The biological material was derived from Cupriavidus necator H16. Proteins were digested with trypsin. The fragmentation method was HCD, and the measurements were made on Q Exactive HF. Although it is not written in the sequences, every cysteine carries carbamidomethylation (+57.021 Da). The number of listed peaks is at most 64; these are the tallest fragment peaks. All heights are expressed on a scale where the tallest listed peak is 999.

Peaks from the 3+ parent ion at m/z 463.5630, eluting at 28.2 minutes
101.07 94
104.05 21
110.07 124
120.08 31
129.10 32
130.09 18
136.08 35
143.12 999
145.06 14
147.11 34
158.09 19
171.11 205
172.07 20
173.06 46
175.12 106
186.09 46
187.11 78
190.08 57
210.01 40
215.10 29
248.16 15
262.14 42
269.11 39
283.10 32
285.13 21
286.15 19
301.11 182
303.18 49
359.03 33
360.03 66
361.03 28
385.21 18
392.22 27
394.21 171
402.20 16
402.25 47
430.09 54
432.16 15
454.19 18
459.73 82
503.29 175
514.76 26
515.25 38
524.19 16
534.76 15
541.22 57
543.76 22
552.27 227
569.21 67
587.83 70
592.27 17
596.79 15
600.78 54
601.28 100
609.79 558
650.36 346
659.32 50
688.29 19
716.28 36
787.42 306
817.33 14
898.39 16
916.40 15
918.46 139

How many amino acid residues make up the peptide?
Its length is 12 residues.

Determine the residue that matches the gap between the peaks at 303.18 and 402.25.
Observed difference: 99.07. Matching residue: valine (V). Residue mass: 99.07.

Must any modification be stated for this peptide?
None.

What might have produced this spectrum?
AVDGQMHFTVQR
Confidence in the match: 99%

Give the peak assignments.
m/z 143.12: a2
m/z 609.79: y10²⁺
m/z 650.36: y5
m/z 787.42: y6
m/z 552.27: y9²⁺
m/z 171.11: b2
m/z 301.11: int(DGQ)
m/z 503.29: y4
m/z 394.21: y6²⁺
m/z 918.46: y7
m/z 110.07: imm(H)
m/z 175.12: y1
m/z 601.28: y10-NH3²⁺
m/z 101.07: imm(Q)
m/z 459.73: y7²⁺
m/z 187.11: int(VD-CO)
m/z 600.78: y10-H2O²⁺
m/z 659.32: y11²⁺
m/z 303.18: y2
m/z 402.25: y3
m/z 173.06: int(DG)
m/z 186.09: int(GQ)
m/z 269.11: int(MH)
m/z 515.25: y8-NH3²⁺
m/z 120.08: imm(F)
m/z 215.10: int(VD)
m/z 514.76: y8-H2O²⁺
m/z 285.13: int(HF)
m/z 104.05: imm(M)
m/z 158.09: y1-NH3
m/z 286.15: y2-NH3
m/z 385.21: y6-H2O²⁺
m/z 454.19: int(GQMH)
m/z 534.76: b10-H2O²⁺
m/z 432.16: int(DGQM)
m/z 145.06: int(DG-CO)

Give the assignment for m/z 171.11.
m/z 171.11 = b2; the first 2 residues (AV), charge 1+.

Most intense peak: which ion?
The peak at m/z 143.12 belongs to a2, i.e. the first 2 residues (AV), charge 1+, minus CO.

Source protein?
UDP-N-acetylmuramate--L-alanine ligase (murC, Q0K6M5), residues 251 to 262.

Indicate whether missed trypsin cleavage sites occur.
No site was missed.